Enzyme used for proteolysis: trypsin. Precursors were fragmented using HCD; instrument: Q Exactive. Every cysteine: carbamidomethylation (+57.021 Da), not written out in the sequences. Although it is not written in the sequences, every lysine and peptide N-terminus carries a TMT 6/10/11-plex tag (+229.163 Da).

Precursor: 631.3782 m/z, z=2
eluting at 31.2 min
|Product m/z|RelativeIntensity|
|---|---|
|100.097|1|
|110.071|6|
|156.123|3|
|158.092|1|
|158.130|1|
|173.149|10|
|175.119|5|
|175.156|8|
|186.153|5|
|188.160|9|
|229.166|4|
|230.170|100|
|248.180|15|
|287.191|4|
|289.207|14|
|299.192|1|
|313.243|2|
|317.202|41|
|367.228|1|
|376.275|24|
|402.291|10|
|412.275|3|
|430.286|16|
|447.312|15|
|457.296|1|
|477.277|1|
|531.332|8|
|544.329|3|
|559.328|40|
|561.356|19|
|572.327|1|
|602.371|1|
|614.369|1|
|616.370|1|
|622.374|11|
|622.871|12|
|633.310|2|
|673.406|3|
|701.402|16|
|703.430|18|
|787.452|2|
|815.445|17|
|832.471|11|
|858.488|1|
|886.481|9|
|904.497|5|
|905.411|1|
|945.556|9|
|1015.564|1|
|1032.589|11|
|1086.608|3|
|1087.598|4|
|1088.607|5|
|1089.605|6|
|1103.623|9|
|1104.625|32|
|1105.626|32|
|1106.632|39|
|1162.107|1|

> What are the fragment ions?
376.275 [y(1) +K] | 447.312 [y(2) +A] | 561.356 [y(3) +N] | 703.430 [y(5) +AA] | 832.471 [y(6) +E] | 945.556 [y(7) +L] | 317.202 [b(1) +S] | 430.286 [b(2) +L] | 559.328 [b(3) +E] | 701.402 [b(5) +AA] | 815.445 [b(6) +N] | 886.481 [b(7) +A] | 544.329 [y(3)-NH3] | 412.275 [b(2)-H2O] | 289.207 [a(1)] | 402.291 [a(2)] | 531.332 [a(3)] | 673.406 [a(5)] | 787.452 [a(6)] | 858.488 [a(7)] | 622.374 [p-H2O(2+)] | 622.871 [p-NH3(2+)] | 230.170 [whole tag]

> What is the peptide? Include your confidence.
SLEAANAK [very strong]